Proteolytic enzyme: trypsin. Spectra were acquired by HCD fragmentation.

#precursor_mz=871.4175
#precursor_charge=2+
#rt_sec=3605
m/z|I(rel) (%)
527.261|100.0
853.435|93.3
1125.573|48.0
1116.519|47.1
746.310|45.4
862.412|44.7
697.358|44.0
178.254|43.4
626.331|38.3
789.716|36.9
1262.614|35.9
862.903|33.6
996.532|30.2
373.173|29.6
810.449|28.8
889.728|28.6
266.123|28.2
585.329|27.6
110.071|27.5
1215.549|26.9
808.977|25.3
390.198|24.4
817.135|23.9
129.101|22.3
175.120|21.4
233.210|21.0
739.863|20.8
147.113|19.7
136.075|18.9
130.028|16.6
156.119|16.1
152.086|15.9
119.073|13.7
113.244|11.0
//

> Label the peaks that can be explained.
147.113 [y1+] | 390.198 [y3+] | 527.261 [y4+] | 626.331 [y5+] | 697.358 [y6+] | 810.449 [y7+] | 996.532 [y8+] | 1125.573 [y9+] | 1262.614 [y10+] | 746.310 [b6+] | 1116.519 [b9+] | 129.101 [y1-H2O+] | 373.173 [y3-NH3+] | 862.412 [p-H2O++] | 862.903 [p-NH3++] | 266.123 [internal QH] | 110.071 [imm. H] | 136.075 [imm. Y]

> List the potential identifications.
YTSQHEWIAVHQDK
ID confidence: very high, 99%
Other contenders: none found

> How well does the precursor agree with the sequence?
Taking 871.4183 as the calculated m/z, the error equals -0.9 ppm.

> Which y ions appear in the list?
y1, y3, y4, y5, y6, y7, y8, y9 and y10.

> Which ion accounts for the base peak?
That's y4+ at m/z 527.261, in other words the last 4 residues (HQDK), charge 1+.

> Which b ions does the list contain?
b6 and b9.